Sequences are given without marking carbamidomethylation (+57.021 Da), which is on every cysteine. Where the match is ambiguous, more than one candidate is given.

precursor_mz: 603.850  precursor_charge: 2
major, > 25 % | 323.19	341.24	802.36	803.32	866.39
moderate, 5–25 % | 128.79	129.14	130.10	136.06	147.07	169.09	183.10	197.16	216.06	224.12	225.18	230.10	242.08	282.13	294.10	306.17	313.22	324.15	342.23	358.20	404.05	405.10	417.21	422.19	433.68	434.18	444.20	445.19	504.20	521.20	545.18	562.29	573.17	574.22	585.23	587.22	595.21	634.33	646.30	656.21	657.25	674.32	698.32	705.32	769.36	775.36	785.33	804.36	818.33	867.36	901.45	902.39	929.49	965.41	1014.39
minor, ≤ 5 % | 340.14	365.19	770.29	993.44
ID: KLVPALYQM[Oxidation]K (prob. 0.99)
Modifications: oxidation on M9; Chemical formula: C56H95N13O14S; Calculated monoisotopic mass: 1205.6842 Da; Share of listed intensity explained: 41%; Backbone bonds with an ion: 8 of 9; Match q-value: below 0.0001; From protein: Glucose-6-phosphate 1-dehydrogenase (zwf, Q118F3); Species: Trichodesmium erythraeum; Residues the ladder does not order: K1-L2
Interpreted peaks:
147.07 y1 +K
294.10 y2 +M[Oxidation]
422.19 y3 +Q
585.23 y4 +Y
698.32 y5 +L
769.36 y6 +A
866.39 y7 +P
433.68 y7++
965.41 y8 +V
242.08 b2 +KL
341.24 b3 +V
785.33 b7
129.14 y1-H2O
404.05 y3-H2O
405.10 y3-NH3
224.12 b2-H2O
323.19 b3-H2O
313.22 a3
136.06 immonium Y
770.29 y6 isotope
867.36 y7 isotope

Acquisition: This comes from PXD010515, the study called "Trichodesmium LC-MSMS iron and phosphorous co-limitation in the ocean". The sample analysed here came from Trichodesmium erythraeum IMS101. Experimental condition: strain: IMS101. The protease here was trypsin. The spectra were recorded on Orbitrap Fusion. Fragment tolerance: 0.5 m/z.